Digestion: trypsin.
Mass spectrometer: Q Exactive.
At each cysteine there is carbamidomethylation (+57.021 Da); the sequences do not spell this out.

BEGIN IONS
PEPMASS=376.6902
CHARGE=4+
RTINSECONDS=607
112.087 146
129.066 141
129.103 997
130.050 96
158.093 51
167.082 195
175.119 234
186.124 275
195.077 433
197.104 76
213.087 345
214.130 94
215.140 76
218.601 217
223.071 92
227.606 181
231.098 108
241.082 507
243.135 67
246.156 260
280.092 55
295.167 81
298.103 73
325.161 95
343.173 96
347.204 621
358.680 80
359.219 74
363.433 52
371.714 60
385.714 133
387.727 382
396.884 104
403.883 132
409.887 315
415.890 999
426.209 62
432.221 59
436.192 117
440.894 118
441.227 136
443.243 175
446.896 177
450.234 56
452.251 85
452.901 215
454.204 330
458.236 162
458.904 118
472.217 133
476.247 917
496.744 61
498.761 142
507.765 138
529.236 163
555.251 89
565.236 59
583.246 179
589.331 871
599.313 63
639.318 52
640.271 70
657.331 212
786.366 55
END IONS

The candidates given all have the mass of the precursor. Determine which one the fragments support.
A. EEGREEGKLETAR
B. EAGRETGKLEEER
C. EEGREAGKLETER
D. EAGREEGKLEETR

Candidate A: EEGREEGKLETAR. Matching the b and y ions to the spectrum gives 13 for A, 2 for B, 6 for C and 2 for D.

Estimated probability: 0.99
Fragment annotation: {"immonium R-NH3": 112.09, "y1-NH3": 158.09, "y1": 175.12, "int(GK)": 186.12, "int(GR)": 214.13, "int(LE-CO)": 215.14, "b4-H2O^2+": 227.61, "a2": 231.10, "b2-H2O": 241.08, "int(LE)": 243.14, "y2": 246.16, "y5^2+": 295.17, "b3-H2O": 298.10, "int(EGR-H2O)": 325.16, "int(EGR)": 343.17, "y3": 347.20, "y6^2+": 359.22, "y7^2+": 387.73, "y10^3+": 396.88, "y11^3+": 415.89, "y8-H2O^2+": 443.24, "y8^2+": 452.25, "b4-H2O": 454.20, "y4-H2O": 458.24, "y12^3+": 458.90, "b4": 472.22, "y4": 476.25, "y9-H2O^2+": 507.77, "b5-H2O": 583.25, "y5": 589.33}